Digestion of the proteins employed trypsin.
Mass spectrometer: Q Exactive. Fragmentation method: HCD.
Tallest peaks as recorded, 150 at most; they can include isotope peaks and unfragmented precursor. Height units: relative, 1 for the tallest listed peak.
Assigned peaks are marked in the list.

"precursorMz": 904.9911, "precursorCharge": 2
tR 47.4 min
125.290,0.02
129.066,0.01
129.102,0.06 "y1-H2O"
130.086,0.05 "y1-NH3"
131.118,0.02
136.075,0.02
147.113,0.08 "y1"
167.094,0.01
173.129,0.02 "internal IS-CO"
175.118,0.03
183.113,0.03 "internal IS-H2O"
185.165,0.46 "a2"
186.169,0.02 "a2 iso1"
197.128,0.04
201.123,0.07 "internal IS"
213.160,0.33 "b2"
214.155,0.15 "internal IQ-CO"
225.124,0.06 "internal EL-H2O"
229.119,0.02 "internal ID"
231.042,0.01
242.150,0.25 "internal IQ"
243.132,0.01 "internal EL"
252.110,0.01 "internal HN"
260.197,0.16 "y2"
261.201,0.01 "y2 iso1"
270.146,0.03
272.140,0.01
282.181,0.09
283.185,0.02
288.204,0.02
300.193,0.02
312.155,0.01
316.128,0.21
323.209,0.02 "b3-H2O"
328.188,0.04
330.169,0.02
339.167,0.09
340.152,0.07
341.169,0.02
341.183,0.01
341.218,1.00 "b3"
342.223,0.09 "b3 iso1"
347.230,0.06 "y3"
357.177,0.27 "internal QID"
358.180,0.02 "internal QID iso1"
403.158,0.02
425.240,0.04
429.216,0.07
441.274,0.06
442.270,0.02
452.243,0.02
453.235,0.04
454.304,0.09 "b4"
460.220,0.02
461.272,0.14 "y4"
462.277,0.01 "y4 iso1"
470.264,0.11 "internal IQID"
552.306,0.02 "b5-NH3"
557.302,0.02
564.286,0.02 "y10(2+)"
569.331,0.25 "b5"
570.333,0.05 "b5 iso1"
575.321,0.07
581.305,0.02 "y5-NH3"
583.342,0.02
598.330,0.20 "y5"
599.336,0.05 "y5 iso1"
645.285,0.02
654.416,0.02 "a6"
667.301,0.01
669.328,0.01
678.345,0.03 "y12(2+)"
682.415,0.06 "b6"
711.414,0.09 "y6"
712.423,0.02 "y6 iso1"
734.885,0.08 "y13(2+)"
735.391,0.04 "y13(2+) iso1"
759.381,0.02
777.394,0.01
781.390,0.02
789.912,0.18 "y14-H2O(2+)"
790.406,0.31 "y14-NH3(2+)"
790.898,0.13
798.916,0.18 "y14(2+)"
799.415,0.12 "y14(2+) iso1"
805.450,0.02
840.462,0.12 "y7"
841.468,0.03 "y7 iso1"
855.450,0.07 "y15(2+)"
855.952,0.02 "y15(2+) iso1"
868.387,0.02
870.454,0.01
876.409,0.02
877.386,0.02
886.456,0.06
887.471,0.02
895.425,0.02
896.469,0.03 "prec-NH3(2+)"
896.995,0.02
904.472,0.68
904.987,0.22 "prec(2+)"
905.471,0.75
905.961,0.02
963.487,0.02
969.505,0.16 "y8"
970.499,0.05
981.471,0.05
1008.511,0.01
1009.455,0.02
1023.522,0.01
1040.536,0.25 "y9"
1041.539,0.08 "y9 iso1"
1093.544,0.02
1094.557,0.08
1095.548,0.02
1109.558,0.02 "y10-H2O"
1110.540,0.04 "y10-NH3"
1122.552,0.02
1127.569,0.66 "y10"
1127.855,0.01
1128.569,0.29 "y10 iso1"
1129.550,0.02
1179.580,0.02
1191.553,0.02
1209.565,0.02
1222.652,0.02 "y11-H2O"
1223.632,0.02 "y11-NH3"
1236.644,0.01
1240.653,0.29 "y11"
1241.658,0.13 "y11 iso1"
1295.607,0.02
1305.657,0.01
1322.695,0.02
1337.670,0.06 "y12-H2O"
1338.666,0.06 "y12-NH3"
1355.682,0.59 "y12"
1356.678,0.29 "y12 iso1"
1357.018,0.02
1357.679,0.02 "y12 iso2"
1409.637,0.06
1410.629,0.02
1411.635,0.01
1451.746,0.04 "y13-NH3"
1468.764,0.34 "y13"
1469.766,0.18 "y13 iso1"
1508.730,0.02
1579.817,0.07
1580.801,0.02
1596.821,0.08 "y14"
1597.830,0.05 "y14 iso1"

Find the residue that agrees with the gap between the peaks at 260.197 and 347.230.
Peak-to-peak difference 87.033; matches serine (S), residue mass 87.032.

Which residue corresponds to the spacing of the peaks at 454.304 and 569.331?
It works out to 115.027, which fits aspartate (D) (residue mass 115.027).

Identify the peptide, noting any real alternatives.
1. VIQIDISAEELHNSIK (firm, 99%)

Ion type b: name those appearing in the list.
b2, b3, b4, b5 and b6.